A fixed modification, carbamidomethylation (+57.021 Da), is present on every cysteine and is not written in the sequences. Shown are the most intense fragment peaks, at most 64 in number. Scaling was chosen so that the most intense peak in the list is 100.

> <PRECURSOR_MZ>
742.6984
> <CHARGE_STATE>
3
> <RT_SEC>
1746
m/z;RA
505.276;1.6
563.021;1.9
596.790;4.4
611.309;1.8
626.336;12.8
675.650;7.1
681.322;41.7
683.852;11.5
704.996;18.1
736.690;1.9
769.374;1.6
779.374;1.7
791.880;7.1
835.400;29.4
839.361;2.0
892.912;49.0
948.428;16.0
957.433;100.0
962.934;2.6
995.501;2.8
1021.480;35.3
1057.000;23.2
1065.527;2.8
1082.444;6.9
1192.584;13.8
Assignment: IAKEDSTDDIERELYICR
Estimated confidence: high, 99%
PTMs: only the fixed ones
Explained intensity: 83%
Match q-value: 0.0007
Neutral mass: 2225.073 Da
Residues whose order the peaks leave open: T7-D8, I10-E11, R12-L14, Y15-R18
Peaks accounted for: y4 (611.309); y7 2+ (505.276); y9 2+ (626.336); y10 2+ (683.852); y12 2+ (791.880); y13 2+ (835.400); y14 2+ (892.912); y15 2+ (957.433); y16 2+ (1021.480); y16 3+ (681.322); y17 2+ (1057.000); y15-H2O 2+ (948.428); precursor-H2O 3+ (736.690)

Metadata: The sample material stems from Arabidopsis thaliana. The sample: material: rosette leaf, StrepTactin affinity eluate. Digested with trypsin. Instrument = Q Exactive.